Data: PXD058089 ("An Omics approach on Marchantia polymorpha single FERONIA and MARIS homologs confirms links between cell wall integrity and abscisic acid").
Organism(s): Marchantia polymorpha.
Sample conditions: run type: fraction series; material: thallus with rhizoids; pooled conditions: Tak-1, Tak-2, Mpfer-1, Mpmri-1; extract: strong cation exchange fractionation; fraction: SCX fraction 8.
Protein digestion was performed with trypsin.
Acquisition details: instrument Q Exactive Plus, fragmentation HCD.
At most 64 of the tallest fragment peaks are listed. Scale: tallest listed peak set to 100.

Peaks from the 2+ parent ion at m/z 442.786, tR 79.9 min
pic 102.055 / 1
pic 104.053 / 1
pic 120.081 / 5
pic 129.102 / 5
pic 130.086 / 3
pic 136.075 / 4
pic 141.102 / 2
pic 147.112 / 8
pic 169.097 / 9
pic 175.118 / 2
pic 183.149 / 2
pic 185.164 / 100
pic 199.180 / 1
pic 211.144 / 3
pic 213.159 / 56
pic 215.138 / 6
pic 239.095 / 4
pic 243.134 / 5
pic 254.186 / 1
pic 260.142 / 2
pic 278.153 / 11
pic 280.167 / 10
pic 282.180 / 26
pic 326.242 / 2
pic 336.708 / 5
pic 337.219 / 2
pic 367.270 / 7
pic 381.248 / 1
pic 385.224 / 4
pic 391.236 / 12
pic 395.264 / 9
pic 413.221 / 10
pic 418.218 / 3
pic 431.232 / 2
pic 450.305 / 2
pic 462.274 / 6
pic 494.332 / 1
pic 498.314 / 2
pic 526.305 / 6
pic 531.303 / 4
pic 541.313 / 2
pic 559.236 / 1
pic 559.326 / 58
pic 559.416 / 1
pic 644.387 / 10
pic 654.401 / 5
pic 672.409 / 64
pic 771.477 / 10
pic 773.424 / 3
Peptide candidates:
1) LVLPALMK (99%)
Matched intensity: 83%
Cleavages seen: 7 of 7
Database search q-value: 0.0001
Measured neutral mass: 883.557 Da
Order taken from the database: none
Peak identities:
104.053	imm(M)
129.102	y1-H2O
130.086	y1-NH3
141.102	PA-CO internal
147.112	y1
169.097	PA internal
183.149	LP-CO internal
185.164	a2
211.144	LP internal
213.159	b2
260.142	y2-H2O
278.153	y2
280.167	y5^2
282.180	LPA internal
326.242	b3
336.708	y6^2
381.248	VLPA internal
391.236	y3
395.264	LPAL internal
413.221	PALM internal
462.274	y4
494.332	b5
559.326	y5
672.409	y6
771.477	y7
Likely interfering peptide: LEILGWR (2+), giving y1 175.118, b2 243.134, y3 418.218, y4 531.303, y5 644.387, y6 773.424